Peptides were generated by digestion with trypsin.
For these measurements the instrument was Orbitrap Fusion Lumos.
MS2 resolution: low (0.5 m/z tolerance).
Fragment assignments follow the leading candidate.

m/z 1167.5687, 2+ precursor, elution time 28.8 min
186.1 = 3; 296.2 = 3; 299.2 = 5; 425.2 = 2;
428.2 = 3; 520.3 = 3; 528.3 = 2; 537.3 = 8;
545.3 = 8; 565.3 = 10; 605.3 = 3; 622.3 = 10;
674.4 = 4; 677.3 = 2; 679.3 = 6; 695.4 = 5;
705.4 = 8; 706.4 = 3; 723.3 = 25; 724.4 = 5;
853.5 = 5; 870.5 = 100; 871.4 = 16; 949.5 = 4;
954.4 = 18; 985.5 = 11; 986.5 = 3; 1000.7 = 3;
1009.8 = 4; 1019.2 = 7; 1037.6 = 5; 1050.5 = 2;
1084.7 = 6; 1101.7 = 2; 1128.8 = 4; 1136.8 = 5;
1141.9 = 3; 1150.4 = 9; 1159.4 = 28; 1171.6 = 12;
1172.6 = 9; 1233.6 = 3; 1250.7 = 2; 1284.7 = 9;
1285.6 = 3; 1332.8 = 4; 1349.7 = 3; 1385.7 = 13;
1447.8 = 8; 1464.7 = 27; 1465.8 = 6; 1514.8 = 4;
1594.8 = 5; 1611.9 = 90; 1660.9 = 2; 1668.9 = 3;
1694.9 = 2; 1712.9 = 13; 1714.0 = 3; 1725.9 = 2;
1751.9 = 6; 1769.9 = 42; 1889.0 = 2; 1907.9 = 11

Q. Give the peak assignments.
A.
mz,ion
186.1,b(2)
299.2,b(3)
428.2,b(4)
528.3,y(5)-NH3
537.3,a(5)
545.3,y(5)
565.3,b(5)
605.3,b(6)-NH3
622.3,b(6)
674.4,y(6)
695.4,a(7)
705.4,b(7)-H2O
723.3,b(7)
724.4,b(7) 13C
853.5,y(8)-NH3
870.5,y(8)
871.4,y(8) 13C
949.5,b(9)
954.4,y(18)^2
985.5,y(9)
986.5,y(9) 13C
1050.5,b(10)
1084.7,y(10)
1101.7,y(21)-H2O^2
1159.4,p-NH3^2
1171.6,y(11)
1172.6,y(11) 13C
1233.6,b(12)-NH3
1250.7,b(12)
1284.7,y(12)
1285.6,y(12) 13C
1332.8,b(13)-NH3
1349.7,b(13)
1385.7,y(13)
1447.8,b(14)-NH3
1464.7,b(14)
1465.8,b(14) 13C
1514.8,y(14)
1594.8,y(15)-NH3
1611.9,y(15)
1660.9,b(16)
1694.9,y(16)-H2O
1712.9,y(16)
1714.0,y(16) 13C
1751.9,y(17)-H2O
1769.9,y(17)
1889.0,y(18)-H2O

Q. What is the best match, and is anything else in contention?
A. NAIEHGTPETLSVDPVEQNAGR, near certain

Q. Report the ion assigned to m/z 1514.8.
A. The annotation at m/z 1514.8 is y(14), which stands for the last 14 residues (ETLSVDPVEQNAGR), charge 1+.